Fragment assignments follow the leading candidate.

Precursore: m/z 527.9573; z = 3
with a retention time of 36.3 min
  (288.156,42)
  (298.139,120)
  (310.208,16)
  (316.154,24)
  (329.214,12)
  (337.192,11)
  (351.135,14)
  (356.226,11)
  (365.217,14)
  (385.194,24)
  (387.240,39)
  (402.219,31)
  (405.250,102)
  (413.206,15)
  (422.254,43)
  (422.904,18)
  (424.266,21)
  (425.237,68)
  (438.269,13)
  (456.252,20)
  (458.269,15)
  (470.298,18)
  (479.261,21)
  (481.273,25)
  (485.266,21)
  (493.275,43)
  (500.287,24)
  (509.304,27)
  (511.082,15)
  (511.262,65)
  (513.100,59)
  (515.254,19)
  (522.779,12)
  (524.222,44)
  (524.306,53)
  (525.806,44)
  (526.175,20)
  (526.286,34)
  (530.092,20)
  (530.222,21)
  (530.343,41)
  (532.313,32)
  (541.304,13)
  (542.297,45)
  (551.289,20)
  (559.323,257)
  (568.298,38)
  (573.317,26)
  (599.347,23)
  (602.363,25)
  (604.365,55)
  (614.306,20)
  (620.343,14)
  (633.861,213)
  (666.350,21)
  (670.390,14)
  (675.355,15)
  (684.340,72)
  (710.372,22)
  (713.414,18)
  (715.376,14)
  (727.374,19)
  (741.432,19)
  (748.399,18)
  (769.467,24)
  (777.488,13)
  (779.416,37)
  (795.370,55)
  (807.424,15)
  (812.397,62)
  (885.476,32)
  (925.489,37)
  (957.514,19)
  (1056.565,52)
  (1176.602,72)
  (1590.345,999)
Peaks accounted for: 741.432 = y6+; 957.514 = y8+; 479.261 = y8++; 1056.565 = y9+; 633.861 = y11++; 316.154 = b3+; 413.206 = b4+; 526.286 = b5+; 675.355 = b12++; 298.139 = b3-H2O+; 1176.602 = b11-NH3+; 666.350 = b12-H2O++; 288.156 = a3+
Peptide matches: {"DSIPLVDTHSKRTL": "90%"}
Molecular formula: C68H116N20O23
Theoretical neutral mass: 1580.8522 Da
Error: -1.4 ppm
Intensity explained: 18%
Cleavages seen: 6 of 13
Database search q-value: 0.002
Species: Camelus dromedarius
Measured neutral mass: 1580.850 Da
Residues the ladder does not order: D1-I3, D7-T8, H9-R12, T13-L14

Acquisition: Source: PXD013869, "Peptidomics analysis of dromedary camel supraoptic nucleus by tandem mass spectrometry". Origin (species): Camelus dromedarius. Sample details: run type: fraction series; material: supraoptic nucleus; setting: winter; extract: aqueous 2,5-dihydroxybenzoic acid extract, C18 HPLC fraction. The samples were not digested with a protease. Recorded on impact HD.